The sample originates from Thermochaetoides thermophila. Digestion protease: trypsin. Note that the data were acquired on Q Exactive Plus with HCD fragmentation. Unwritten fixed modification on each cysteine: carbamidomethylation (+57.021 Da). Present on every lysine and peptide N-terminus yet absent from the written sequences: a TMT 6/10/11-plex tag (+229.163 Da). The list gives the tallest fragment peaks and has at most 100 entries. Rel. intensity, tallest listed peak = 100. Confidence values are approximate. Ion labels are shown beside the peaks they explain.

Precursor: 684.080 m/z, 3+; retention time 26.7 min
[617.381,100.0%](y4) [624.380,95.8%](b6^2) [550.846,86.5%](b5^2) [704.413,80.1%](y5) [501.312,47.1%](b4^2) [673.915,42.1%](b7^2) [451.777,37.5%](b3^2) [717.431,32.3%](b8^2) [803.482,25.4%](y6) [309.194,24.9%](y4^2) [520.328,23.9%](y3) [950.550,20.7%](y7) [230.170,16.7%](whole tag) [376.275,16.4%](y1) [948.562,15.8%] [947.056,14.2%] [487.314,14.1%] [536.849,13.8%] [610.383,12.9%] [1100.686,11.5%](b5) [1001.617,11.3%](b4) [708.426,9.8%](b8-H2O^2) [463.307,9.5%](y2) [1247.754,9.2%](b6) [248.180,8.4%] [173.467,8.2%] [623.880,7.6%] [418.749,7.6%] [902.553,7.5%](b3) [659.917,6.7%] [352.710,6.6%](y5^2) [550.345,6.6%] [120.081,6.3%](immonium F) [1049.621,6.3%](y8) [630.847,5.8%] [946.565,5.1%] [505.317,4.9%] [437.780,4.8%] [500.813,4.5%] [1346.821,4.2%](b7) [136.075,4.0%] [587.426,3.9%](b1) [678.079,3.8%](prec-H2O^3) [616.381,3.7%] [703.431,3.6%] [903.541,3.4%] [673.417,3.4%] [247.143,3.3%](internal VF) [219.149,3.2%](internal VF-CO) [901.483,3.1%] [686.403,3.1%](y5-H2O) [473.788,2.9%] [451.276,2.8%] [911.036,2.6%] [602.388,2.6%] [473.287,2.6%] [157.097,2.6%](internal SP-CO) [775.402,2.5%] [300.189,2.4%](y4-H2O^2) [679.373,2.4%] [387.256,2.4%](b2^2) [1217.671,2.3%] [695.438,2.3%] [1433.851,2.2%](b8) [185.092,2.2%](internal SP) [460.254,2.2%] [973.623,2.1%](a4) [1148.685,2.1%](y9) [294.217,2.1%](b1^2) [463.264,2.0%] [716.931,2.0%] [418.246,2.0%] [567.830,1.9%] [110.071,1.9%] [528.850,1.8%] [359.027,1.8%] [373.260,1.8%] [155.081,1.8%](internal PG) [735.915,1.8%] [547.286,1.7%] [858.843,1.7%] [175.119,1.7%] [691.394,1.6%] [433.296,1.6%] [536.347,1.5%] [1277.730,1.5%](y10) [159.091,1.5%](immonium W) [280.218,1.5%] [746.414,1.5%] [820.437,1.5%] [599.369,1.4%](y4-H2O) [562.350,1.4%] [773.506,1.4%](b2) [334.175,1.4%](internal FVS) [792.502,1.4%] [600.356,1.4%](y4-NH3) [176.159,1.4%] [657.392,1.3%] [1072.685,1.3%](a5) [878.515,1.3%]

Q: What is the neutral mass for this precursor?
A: Result 2049.218 Da; calc: (m/z − 1.00728) × 3.

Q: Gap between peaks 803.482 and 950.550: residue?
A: Gap 147.068: phenylalanine (F), residue mass 147.068.

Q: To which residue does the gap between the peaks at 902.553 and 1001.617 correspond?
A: A difference of 99.064 is observed; it matches valine (V), residue mass 99.068.

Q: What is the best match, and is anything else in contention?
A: KWEVVFVSPGSK (near certain, 99%)

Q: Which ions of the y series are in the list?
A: y1, y2, y3, y4, y5, y6, y7, y8, y9 and y10.

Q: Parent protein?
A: Phosphopantothenate-cysteine ligase-like protein (CTHT_0012610, G0S176, Chaetomium thermophilum), residues 317 to 328.